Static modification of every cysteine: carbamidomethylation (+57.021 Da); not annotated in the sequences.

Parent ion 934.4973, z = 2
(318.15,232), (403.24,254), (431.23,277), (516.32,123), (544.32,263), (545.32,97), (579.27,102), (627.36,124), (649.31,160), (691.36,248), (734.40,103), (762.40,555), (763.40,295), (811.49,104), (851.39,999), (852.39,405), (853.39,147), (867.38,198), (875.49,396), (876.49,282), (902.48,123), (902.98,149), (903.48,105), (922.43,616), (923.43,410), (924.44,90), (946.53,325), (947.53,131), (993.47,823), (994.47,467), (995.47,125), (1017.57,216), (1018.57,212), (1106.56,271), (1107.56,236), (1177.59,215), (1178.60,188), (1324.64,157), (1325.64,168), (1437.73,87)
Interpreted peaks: 851.39 (y6+), 922.43 (y7+ +A), 993.47 (y8+ +A), 1106.56 (y9+ +I), 1177.59 (y10+ +A), 1324.64 (y11+ +M(ox)), 1437.73 (y12+ +L), 318.15 (b3+ +LGF), 431.23 (b4+ +I), 544.32 (b5+ +L), 691.36 (b6+ +M(ox)), 762.40 (b7+ +A), 875.49 (b8+ +I), 946.53 (b9+ +A), 1017.57 (b10+ +A), 403.24 (a4+), 516.32 (a5+), 734.40 (a7+), 545.32 (b5+ M+1), 763.40 (b7+ M+1), 852.39 (y6+ M+1), 876.49 (b8+ M+1), 923.43 (y7+ M+1), 947.53 (b9+ M+1), 994.47 (y8+ M+1), 1107.56 (y9+ M+1), 1178.60 (y10+ M+1)
ID: LGFILM(ox)AIAAPTEYWR
How sure: very strong, 99%
PTMs: oxidation on M6
Theoretical neutral mass: 1866.9702 Da
Intensity explained: 83%
Bond coverage: 8 of 15
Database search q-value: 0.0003
Observed mass: 1866.980 Da
Residues whose order the peaks leave open: L1-F3, P11-R16

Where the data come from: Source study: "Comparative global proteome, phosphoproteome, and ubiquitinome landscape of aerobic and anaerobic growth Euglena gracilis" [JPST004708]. The sample is from Euglena gracilis. Recorded for this sample: strain: NIES-48; material: cells; treatment: aerobic; medium: nitrogen-free modified Cramer-Myers medium pH 3.5; extract: K-epsilon-GG ubiquitin remnant peptide enrichment; method: timsTOF HT, 60 min gradient, DDA. Protease used: trypsin. Fragment masses are of low resolution, good to about 0.5 m/z.